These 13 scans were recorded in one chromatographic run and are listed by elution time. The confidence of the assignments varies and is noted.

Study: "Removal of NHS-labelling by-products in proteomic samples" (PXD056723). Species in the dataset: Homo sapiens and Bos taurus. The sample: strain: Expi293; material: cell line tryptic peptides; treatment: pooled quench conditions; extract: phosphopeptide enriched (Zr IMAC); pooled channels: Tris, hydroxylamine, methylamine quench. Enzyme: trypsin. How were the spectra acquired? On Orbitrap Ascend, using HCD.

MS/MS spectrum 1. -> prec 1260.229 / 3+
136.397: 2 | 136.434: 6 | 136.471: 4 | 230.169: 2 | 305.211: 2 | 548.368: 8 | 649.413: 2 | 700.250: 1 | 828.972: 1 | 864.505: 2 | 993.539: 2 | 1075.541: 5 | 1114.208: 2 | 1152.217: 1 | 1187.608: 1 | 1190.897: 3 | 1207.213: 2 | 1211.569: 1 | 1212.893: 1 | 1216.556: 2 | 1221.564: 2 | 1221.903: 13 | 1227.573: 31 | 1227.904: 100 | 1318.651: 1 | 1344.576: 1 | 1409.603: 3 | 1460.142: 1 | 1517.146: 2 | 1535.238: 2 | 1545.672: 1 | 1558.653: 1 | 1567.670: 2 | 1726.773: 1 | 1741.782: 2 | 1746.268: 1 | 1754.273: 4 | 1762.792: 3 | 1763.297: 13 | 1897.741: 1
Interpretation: (ac)-S(ph)DDDSRASTSSSSSSSSNQQTEK(tmtpro)ETNTPK(tmtpro) [20%]; (ac)-SDDDS(ph)RASTSSSSSSSSNQQTEK(tmtpro)ETNTPK(tmtpro) [10%]; (ac)-SDDDSRAS(ph)TSSSSSSSSNQQTEK(tmtpro)ETNTPK(tmtpro) [10%]; (ac)-SDDDSRASTSS(ph)SSSSSSNQQTEK(tmtpro)ETNTPK(tmtpro) [10%]
Positional isomers that this scan does not fully resolve.
Peak assignments for the first candidate: 548.368 (y2); 649.413 (y3); 864.505 (y5); 993.539 (y6); 1187.608 (y16^2); 1152.217 (y27^3); 700.250 (b6-H3PO4); 1344.576 (b23-H3PO4^2); 1227.573 (precursor-H3PO4^3); 305.211 (whole tag); 1227.904 (precursor-H3PO4^3 13C)

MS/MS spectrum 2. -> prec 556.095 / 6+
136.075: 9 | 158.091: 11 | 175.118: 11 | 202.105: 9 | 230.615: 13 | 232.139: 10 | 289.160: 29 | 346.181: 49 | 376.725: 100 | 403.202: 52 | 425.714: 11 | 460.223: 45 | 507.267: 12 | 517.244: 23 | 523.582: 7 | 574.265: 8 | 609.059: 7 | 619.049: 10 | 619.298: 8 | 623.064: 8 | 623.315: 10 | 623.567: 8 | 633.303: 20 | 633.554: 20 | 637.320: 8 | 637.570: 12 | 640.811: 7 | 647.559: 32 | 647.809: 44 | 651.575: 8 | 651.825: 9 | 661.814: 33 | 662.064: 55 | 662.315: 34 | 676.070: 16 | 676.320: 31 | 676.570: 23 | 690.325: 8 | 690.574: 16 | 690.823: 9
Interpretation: (tmtpro)-RAHT(ph)PTPGIYMGRPTHSGGGGGGGGGGGGGGGGR [85%]
Peak assignments: 175.118 (y1); 232.139 (y2); 289.160 (y3); 346.181 (y4); 403.202 (y5); 202.105 (y5^2); 460.223 (y6); 230.615 (y6^2); 517.244 (y7); 574.265 (y8); 425.714 (b4^2); 158.091 (y1-NH3); 376.725 (b4-H3PO4^2); 136.075 (imm. Y)

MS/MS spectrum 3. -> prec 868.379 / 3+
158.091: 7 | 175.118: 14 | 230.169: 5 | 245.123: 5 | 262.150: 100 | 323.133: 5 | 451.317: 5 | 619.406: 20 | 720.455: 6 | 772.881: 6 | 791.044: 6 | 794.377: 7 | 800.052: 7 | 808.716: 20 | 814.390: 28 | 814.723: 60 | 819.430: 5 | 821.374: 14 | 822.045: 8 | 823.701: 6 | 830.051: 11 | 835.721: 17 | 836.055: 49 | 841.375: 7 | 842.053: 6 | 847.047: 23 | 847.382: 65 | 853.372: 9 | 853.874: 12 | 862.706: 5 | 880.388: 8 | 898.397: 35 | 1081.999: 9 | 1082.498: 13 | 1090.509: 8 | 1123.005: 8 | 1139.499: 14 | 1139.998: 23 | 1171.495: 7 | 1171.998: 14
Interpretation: (ac)-M(ox)NTAPSRPS(ph)PTRRDPYGFGDSR [35%]; (ac)-M(ox)NTAPS(ph)RPSPTRRDPYGFGDSR [15%]; (ac)-M(ox)NTAPSRPSPT(ph)RRDPYGFGDSR [5%]
Positional isomers that this scan does not fully resolve.
Peak assignments for the first candidate: 175.118 (y1); 262.150 (y2); 898.397 (y8); 853.372 (b14^2); 1171.495 (b20^2); 158.091 (y1-NH3); 245.123 (y2-NH3); 880.388 (y8-H2O); 835.721 (precursor-H3PO4^3); 847.047 (precursor-CH4SO^3); 862.706 (precursor-NH3^3); 836.055 (precursor-H3PO4^3 13C); 847.382 (precursor-CH4SO^3 13C); 853.874 (b14^2 13C); 1171.998 (b20^2 13C)

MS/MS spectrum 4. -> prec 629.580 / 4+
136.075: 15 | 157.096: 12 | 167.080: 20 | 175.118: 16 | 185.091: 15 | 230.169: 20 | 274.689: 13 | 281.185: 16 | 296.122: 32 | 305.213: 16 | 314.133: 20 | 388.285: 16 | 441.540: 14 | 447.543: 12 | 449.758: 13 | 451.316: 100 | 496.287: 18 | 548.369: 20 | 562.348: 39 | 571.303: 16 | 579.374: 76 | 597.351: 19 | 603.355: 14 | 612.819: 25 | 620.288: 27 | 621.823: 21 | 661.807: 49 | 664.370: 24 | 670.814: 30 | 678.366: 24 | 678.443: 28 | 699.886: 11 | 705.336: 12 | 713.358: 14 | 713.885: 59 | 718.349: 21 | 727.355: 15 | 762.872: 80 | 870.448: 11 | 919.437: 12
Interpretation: (tmtpro)-RRPS(ph)DENTIAPSEVQK(tmtpro) [99%]
Peak assignments: 451.316 (y1); 579.374 (y2); 678.443 (y3); 496.287 (y6^2); 620.288 (b7^2); 670.814 (b8^2); 447.543 (b8^3); 727.355 (b9^2); 762.872 (b10^2); 919.437 (b13^2); 562.348 (y2-NH3); 449.758 (b5-H3PO4^2); 571.303 (b7-H3PO4^2); 621.823 (b8-H3PO4^2); 661.807 (b8-H2O^2); 678.366 (b9-H3PO4^2); 718.349 (b9-H2O^2); 713.885 (b10-H3PO4^2); 870.448 (b13-H3PO4^2); 157.096 (int(PS-CO)); 167.080 (int(PS-H2O)); 185.091 (int(PS)); 296.122 (int(PSE-H2O)); 314.133 (int(PSE)); 305.213 (whole tag)

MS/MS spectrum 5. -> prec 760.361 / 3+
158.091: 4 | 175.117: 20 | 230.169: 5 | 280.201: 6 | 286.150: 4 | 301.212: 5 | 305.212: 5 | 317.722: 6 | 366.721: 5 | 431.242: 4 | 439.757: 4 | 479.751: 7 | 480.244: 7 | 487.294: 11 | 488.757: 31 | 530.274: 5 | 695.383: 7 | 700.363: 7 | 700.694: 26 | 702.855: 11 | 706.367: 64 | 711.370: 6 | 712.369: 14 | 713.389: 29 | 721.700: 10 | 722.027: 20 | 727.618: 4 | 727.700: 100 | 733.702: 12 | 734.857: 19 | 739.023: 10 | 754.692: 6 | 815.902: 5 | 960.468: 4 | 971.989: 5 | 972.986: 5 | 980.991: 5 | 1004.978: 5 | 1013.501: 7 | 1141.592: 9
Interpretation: (tmtpro)-RRDEDM(ox)LYS(ph)PELAQR [99%]
Peak assignments: 175.117 (y1); 487.294 (y4); 713.389 (y6); 366.721 (b3^2); 431.242 (b4^2); 488.757 (b5^2); 158.091 (y1-NH3); 286.150 (y2-NH3); 695.383 (y6-H2O); 479.751 (b5-H2O^2); 480.244 (b5-NH3^2); 734.857 (b9-H3PO4^2); 727.700 (precursor-H3PO4^3); 739.023 (precursor-CH4SO^3); 305.212 (whole tag)

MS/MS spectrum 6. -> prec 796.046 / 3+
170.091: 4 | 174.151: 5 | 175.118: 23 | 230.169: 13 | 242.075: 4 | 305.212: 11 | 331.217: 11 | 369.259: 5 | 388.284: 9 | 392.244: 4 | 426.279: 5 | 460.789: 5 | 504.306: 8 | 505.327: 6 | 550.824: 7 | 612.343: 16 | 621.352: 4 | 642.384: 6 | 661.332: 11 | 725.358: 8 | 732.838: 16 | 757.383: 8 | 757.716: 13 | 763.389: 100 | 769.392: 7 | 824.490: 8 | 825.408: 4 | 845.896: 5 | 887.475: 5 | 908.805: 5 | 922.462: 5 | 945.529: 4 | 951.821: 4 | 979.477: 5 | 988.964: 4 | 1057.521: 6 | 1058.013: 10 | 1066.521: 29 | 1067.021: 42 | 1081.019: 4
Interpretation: (tmtpro)-SLHLS(ph)PQEQSASYQDRR [90%]
Peak assignments: 175.118 (y1); 331.217 (y2); 732.838 (y12^2); 392.244 (b1); 505.327 (b2); 642.384 (b3); 922.462 (b5); 824.490 (b5-H3PO4); 979.477 (b15-H3PO4^2); 1057.521 (b16-H3PO4^2); 763.389 (precursor-H3PO4^3); 305.212 (whole tag)

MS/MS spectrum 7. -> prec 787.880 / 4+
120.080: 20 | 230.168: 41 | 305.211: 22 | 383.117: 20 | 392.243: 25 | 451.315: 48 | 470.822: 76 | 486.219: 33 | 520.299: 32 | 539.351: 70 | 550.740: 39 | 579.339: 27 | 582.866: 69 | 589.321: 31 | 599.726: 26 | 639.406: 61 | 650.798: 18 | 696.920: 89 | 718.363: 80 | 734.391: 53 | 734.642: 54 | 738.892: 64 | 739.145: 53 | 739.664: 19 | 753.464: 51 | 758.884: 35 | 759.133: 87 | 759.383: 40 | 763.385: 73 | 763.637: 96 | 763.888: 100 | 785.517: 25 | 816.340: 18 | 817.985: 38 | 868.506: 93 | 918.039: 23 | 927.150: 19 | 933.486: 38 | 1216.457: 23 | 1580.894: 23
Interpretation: (tmtpro)-SQS(ph)ESS(ph)DEVTELDLSHGK(tmtpro)K(tmtpro) [60%]; (tmtpro)-SQS(ph)ES(ph)SDEVTELDLSHGK(tmtpro)K(tmtpro) [35%]
Positional isomers that this scan does not fully resolve.
Peak assignments for the first candidate: 451.315 (y1); 470.822 (y3^2); 539.351 (y4^2); 582.866 (y5^2); 639.406 (y6^2); 696.920 (y7^2); 753.464 (y8^2); 817.985 (y9^2); 868.506 (y10^2); 579.339 (y10^3); 918.039 (y11^2); 392.243 (b1); 520.299 (b2); 816.340 (b4); 589.321 (b3-H3PO4); 718.363 (b4-H3PO4); 1216.457 (b8-H3PO4); 763.385 (precursor-H3PO4^4); 305.211 (whole tag); 763.637 (precursor-H3PO4^4 13C); 763.888 (precursor-H3PO4^4 13C2)

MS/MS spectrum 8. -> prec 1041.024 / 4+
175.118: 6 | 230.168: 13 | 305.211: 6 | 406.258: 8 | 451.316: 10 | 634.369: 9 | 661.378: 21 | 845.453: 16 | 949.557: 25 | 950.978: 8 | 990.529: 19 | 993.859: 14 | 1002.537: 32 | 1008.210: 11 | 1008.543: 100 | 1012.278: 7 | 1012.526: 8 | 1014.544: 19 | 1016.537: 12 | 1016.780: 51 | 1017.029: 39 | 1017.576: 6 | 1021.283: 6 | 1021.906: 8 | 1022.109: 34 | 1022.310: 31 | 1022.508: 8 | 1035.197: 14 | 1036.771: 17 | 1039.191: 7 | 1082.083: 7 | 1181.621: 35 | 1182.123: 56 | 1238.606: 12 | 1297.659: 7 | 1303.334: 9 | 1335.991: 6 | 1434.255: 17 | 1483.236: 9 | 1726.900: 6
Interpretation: (tmtpro)-TIDLGAAAHYTGDK(tmtpro)AS(ph)PDQNASTHTPQSSVK(tmtpro) [40%]; (tmtpro)-TIDLGAAAHY(ph)TGDK(tmtpro)ASPDQNASTHTPQSSVK(tmtpro) [10%]
Positional isomers that this scan does not fully resolve.
Peak assignments for the first candidate: 451.316 (y1); 949.557 (y6); 950.978 (y15^2); 406.258 (b1); 634.369 (b3); 1017.576 (b8); 1082.083 (b16-H3PO4^2); 1016.537 (precursor-H3PO4^4); 1036.771 (precursor-NH3^4); 305.211 (whole tag); 1016.780 (precursor-H3PO4^4 13C); 1017.029 (precursor-H3PO4^4 13C2)

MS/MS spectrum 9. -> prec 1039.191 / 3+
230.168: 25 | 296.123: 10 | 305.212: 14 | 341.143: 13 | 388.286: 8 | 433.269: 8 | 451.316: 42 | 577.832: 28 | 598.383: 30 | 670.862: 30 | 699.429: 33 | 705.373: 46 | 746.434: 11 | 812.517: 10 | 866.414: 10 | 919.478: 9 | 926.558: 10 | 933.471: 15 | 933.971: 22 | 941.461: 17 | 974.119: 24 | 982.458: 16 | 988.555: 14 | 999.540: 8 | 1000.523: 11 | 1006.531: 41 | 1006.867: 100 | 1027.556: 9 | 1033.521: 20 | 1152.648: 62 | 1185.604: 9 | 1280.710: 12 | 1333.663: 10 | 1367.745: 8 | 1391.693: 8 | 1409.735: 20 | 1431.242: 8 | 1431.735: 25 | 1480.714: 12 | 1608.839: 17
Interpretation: (tmtpro)-SK(tmtpro)SQDADS(ph)PGSSGAPENLTFK(tmtpro) [99%]
Peak assignments: 451.316 (y1); 598.383 (y2); 699.429 (y3); 812.517 (y4); 926.558 (y5); 1152.648 (y7); 1280.710 (y9); 1367.745 (y10); 1608.839 (y13); 577.832 (b5^2); 670.862 (b7^2); 982.458 (b14^2); 1409.735 (b8-H3PO4); 705.373 (b8-H3PO4^2); 933.471 (b14-H3PO4^2); 1006.531 (precursor-H3PO4^3); 1033.521 (precursor-NH3^3); 341.143 (int(PEN)); 305.212 (whole tag); 933.971 (b14-H3PO4^2 13C); 1006.867 (precursor-H3PO4^3 13C)

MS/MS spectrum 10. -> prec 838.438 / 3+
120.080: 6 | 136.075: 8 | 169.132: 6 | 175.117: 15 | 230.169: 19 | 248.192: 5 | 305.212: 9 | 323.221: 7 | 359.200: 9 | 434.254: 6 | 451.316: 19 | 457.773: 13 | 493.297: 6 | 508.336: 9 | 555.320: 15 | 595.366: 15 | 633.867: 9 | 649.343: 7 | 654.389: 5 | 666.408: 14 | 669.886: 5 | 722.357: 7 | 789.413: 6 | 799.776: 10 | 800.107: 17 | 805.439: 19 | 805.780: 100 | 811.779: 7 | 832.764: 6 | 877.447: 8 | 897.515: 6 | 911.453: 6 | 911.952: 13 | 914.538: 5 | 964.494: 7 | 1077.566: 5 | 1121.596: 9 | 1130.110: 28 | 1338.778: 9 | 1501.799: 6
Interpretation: (tmtpro)-ETNLDSLPLVDTHS(ph)K(tmtpro)R [60%]; (tmtpro)-ETNLDSLPLVDT(ph)HSK(tmtpro)R [25%]
Positional isomers that this scan does not fully resolve.
Peak assignments for the first candidate: 175.117 (y1); 434.254 (b1); 649.343 (b3); 877.447 (b5); 964.494 (b6); 1077.566 (b7); 1501.799 (b11); 914.538 (y5-H3PO4); 457.773 (y5-H3PO4^2); 1338.778 (y9-H3PO4); 669.886 (y9-H3PO4^2); 805.780 (precursor-H3PO4^3); 832.764 (precursor-NH3^3); 305.212 (whole tag)

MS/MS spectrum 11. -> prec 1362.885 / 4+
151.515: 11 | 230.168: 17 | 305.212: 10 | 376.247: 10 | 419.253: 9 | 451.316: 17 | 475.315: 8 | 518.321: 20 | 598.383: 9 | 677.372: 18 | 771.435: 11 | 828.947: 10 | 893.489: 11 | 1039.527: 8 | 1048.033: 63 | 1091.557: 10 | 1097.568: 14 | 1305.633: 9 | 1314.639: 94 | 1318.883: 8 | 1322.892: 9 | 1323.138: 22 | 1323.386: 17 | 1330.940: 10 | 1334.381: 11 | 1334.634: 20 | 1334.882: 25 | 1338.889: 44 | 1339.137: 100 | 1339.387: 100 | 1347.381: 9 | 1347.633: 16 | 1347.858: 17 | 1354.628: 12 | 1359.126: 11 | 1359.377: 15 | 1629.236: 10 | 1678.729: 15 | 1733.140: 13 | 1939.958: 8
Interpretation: (tmtpro)-AVSDWIDEQEK(tmtpro)GSS(ph)DHAES(ph)ENVDVPAEDEGK(tmtpro)EGAGEQK(tmtpro) [20%]; (tmtpro)-AVSDWIDEQEK(tmtpro)GS(ph)SDHAES(ph)ENVDVPAEDEGK(tmtpro)EGAGEQK(tmtpro) [20%]; (tmtpro)-AVSDWIDEQEK(tmtpro)GS(ph)S(ph)DHAESENVDVPAEDEGK(tmtpro)EGAGEQK(tmtpro) [20%]
Positional isomers that this scan does not fully resolve.
Peak assignments for the first candidate: 451.316 (y1); 893.489 (y6); 376.247 (b1); 475.315 (b2); 677.372 (b4); 1091.557 (b7); 305.212 (whole tag)

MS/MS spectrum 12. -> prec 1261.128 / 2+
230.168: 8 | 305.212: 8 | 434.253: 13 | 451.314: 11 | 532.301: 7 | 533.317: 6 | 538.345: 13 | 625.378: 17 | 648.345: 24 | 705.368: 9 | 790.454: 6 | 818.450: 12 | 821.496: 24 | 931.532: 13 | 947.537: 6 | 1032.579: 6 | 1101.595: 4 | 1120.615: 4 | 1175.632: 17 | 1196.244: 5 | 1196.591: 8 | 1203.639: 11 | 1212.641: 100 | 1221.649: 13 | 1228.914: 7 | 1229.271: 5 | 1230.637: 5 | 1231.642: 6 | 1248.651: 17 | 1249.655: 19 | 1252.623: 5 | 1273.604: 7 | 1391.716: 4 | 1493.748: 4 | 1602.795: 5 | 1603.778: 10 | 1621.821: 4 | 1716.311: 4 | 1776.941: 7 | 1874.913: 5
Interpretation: (tmtpro)-EVDGLLTSEPMGS(ph)PVSSK(tmtpro) [99%]
Peak assignments: 451.314 (y1); 538.345 (y2); 625.378 (y3); 821.496 (y5); 1273.604 (y9); 434.253 (b1); 533.317 (b2); 648.345 (b3); 705.368 (b4); 818.450 (b5); 931.532 (b6); 1032.579 (b7); 1248.651 (b9); 947.537 (y7-H3PO4); 1175.632 (y9-H3PO4); 1101.595 (b8-H2O); 1230.637 (b9-H2O); 1602.795 (b13-H3PO4); 790.454 (a5); 1252.623 (precursor-NH3^2); 305.212 (whole tag); 1231.642 (b9-H2O 13C); 1249.655 (b9 13C)

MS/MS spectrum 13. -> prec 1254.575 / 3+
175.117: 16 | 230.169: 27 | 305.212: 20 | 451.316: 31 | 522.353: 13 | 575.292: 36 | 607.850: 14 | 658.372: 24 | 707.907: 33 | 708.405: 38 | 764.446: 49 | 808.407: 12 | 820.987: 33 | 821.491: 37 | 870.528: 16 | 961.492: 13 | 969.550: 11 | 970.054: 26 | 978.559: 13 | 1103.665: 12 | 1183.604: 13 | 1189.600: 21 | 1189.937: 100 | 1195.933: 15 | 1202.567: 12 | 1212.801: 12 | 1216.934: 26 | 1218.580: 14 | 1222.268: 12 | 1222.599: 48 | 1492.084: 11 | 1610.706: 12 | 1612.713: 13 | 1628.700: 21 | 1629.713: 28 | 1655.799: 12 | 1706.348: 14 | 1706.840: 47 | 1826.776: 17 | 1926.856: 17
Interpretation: (tmtpro)-TFNK(tmtpro)DTVIIVS(ph)EPS(ph)EDEESQGLPTMAR [60%]; (tmtpro)-TFNK(tmtpro)DTVIIVS(ph)EPSEDEES(ph)QGLPTMAR [25%]
Positional isomers that this scan does not fully resolve.
Peak assignments for the first candidate: 175.117 (y1); 575.292 (y5); 607.850 (b5^2); 658.372 (b6^2); 707.907 (b7^2); 764.446 (b8^2); 820.987 (b9^2); 870.528 (b10^2); 1628.700 (y15-H3PO4); 969.550 (b12-H3PO4^2); 305.212 (whole tag); 708.405 (b7^2 13C); 821.491 (b9^2 13C); 970.054 (b12-H3PO4^2 13C); 1629.713 (y15-H3PO4 13C)